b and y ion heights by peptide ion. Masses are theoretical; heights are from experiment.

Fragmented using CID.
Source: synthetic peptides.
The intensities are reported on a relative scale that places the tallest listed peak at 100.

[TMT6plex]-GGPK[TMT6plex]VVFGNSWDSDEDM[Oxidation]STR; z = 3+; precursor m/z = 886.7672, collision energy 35
[435.169, 14] y7²⁺
[449.300, 21] b5²⁺
[498.834, 36] b6²⁺
[510.234, 14] y4
[572.368, 7] b7²⁺
[600.879, 7] b8²⁺
[657.900, 29] b9²⁺
[701.416, 29] b10²⁺
[754.304, 14] y6
[794.456, 14] b11²⁺
[851.969, 100] b12²⁺
[869.331, 7] y7
[952.999, 50] b14²⁺
[956.363, 21] y8
[1017.520, 14] b15²⁺
[1075.034, 64] b16²⁺

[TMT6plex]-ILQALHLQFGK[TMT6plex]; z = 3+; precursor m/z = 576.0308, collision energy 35
[343.254, 3] b1
[376.276, 10] y1
[411.258, 3] y5²⁺
[433.297, 47] y2
[453.292, 100] b6²⁺
[456.338, 2] b2
[479.787, 14] y6²⁺
[509.834, 41] b7²⁺
[536.329, 2] y7²⁺
[580.366, 28] y3
[584.397, 4] b3
[655.434, 18] b4
[692.419, 12] y10²⁺
[708.424, 60] y4
[768.518, 62] b5
[821.508, 29] y5
[905.577, 9] b6
[958.567, 2] y6
[1018.661, 2] b7

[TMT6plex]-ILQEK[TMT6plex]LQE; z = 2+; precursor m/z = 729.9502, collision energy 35
[343.254, 23] b1
[456.338, 15] b2
[535.852, 25] b5²⁺
[584.397, 13] b3
[592.394, 26] b6²⁺
[656.424, 100] b7²⁺
[713.440, 19] b4
[746.461, 19] y4
[875.504, 14] y5
[1003.562, 17] y6
[1070.697, 2] b5
[1116.646, 36] y7
[1183.781, 3] b6

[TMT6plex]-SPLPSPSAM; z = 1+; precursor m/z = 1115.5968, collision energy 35
[317.202, 5] b1
[405.180, 26] y4
[414.255, 1] b2
[492.212, 3] y5
[527.339, 100] b3
[589.265, 68] y6
[624.392, 4] b4
[702.349, 6] y7
[711.424, 75] b5
[799.402, 96] y8
[808.477, 2] b6
[895.509, 26] b7
[966.546, 65] b8

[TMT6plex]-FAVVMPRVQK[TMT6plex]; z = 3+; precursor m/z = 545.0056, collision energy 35
[188.642, 5] y1²⁺
[302.205, 2] y3²⁺
[376.276, 43] y1
[377.239, 33] b1
[380.256, 1] y4²⁺
[428.782, 22] y5²⁺
[448.276, 41] b2
[494.302, 15] y6²⁺
[504.334, 31] y2
[515.807, 21] b7²⁺
[547.344, 13] b3
[565.341, 4] b8²⁺
[593.371, 18] y8²⁺
[603.403, 39] y3
[629.371, 100] b9²⁺
[646.413, 67] b4
[759.504, 2] y4
[777.453, 42] b5
[856.557, 6] y5
[987.597, 5] y6
[1030.607, 2] b7
[1086.666, 4] y7

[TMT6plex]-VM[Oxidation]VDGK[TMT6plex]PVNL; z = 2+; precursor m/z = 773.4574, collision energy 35
[329.239, 17] b1
[552.828, 25] b6²⁺
[650.889, 33] b8²⁺
[690.369, 58] b4
[707.910, 67] b9²⁺
[856.545, 100] y6
[971.572, 8] y7
[1217.676, 8] y9

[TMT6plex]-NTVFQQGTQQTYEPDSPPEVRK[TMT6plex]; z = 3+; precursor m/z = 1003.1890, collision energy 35
[316.226, 5] y3²⁺
[344.213, 2] b1
[376.276, 5] y1
[429.274, 2] y5²⁺
[445.261, 6] b2
[477.800, 11] y6²⁺
[521.316, 100] y7²⁺
[532.377, 1] y2
[544.329, 14] b3
[578.830, 1] y8²⁺
[627.356, 25] y9²⁺
[631.445, 5] y3
[691.398, 15] b4
[760.488, 1] y4
[773.409, 7] y11²⁺
[819.456, 16] b5
[823.933, 7] y12²⁺
[857.541, 5] y5
[887.962, 4] y13²⁺
[947.515, 18] b6
[951.992, 3] y14²⁺
[954.593, 14] y6
[1031.026, 5] y16²⁺
[1041.625, 26] y7
[1095.055, 5] y17²⁺
[1105.584, 9] b8
[1156.652, 3] y8
[1159.085, 3] y18²⁺
[1232.619, 14] y19²⁺
[1233.642, 13] b9
[1253.705, 36] y9
[1282.153, 5] y20²⁺
[1316.646, 3] b21²⁺
[1332.677, 5] y21²⁺
[1361.701, 5] b10
[1382.748, 6] y10
[1462.749, 3] b11
[1545.811, 4] y11
[1625.812, 3] b12
[1646.859, 2] y12
[1754.855, 12] b13
[1966.934, 14] b15

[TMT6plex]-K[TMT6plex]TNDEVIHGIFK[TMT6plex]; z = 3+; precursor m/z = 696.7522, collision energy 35
[376.276, 26] y1
[401.763, 2] b3²⁺
[415.758, 36] y5²⁺
[459.276, 36] b4²⁺
[472.300, 5] y6²⁺
[521.834, 3] y7²⁺
[523.344, 100] y2
[573.332, 57] b6²⁺
[586.355, 13] y8²⁺
[587.428, 6] b1
[629.874, 63] b7²⁺
[636.428, 22] y3
[643.869, 5] y9²⁺
[688.476, 4] b2
[693.450, 2] y4
[726.914, 46] b9²⁺
[751.414, 2] y11²⁺
[783.456, 33] b10²⁺
[802.519, 3] b3
[830.509, 39] y5
[856.990, 14] b11²⁺
[917.546, 17] b4
[943.593, 9] y6
[1042.661, 2] y7
[1046.588, 7] b5
[1145.657, 13] b6
[1171.704, 5] y8
[1258.741, 24] b7

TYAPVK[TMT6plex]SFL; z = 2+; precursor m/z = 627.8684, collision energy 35
[265.118, 11] b2
[279.170, 3] y2
[336.155, 11] b3
[366.202, 3] y3
[411.768, 1] y5²⁺
[433.208, 2] b4
[445.271, 5] b6²⁺
[460.294, 100] y6²⁺
[488.787, 6] b7²⁺
[495.813, 73] y7²⁺
[532.277, 6] b5
[562.321, 82] b8²⁺
[577.345, 11] y8²⁺
[723.460, 9] y4
[822.529, 2] y5
[889.534, 9] b6
[919.581, 43] y6
[976.567, 5] b7
[990.619, 15] y7